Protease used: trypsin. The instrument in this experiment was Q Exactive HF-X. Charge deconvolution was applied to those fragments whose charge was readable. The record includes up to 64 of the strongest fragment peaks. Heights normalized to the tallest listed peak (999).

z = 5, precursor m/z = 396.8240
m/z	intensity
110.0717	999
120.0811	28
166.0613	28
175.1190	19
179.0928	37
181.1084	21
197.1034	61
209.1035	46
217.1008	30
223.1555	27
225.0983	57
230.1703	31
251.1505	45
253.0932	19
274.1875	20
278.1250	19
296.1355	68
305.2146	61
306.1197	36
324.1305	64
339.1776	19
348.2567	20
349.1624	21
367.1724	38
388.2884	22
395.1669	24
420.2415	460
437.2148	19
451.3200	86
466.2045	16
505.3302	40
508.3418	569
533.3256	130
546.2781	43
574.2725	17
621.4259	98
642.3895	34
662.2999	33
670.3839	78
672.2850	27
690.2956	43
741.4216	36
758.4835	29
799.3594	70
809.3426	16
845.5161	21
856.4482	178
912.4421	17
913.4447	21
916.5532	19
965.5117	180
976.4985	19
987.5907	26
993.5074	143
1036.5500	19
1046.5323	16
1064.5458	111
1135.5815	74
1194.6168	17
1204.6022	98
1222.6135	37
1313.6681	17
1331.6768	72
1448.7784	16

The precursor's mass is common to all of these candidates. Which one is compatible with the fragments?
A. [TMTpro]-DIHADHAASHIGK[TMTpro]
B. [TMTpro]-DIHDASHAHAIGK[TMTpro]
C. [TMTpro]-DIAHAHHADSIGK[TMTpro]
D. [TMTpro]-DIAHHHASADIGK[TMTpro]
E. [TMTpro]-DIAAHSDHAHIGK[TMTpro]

It's A: [TMTpro]-DIHADHAASHIGK[TMTpro]. b and y ions that find a matching peak: 16 for A, 7 for B, 6 for C, 6 for D and 7 for E.

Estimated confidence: 99%
Interpreted peaks: 451.3200 -> y1; 508.3418 -> y2; 621.4259 -> y3; 758.4835 -> y4; 845.5161 -> y5; 916.5532 -> y6; 987.5907 -> y7; 420.2415 -> b1; 533.3256 -> b2; 670.3839 -> b3; 741.4216 -> b4; 856.4482 -> b5; 993.5074 -> b6; 1064.5458 -> b7; 1135.5815 -> b8; 1222.6135 -> b9; 1046.5323 -> b7-H2O; 1204.6022 -> b9-H2O; 505.3302 -> a2; 642.3895 -> a3; 965.5117 -> a6; 1036.5500 -> a7; 1194.6168 -> a9; 181.1084 -> HA-CO internal; 197.1034 -> SH-CO internal; 209.1035 -> HA internal; 223.1555 -> IH-CO internal; 225.0983 -> SH internal; 251.1505 -> IH internal; 253.0932 -> DH internal; 278.1250 -> ASH-H2O internal; 296.1355 -> ASH internal; 324.1305 -> HAD internal; 367.1724 -> HAAS internal; 395.1669 -> ADHA internal; 437.2148 -> IHAD internal; 110.0717 -> imm(H); 305.2146 -> cleaved tag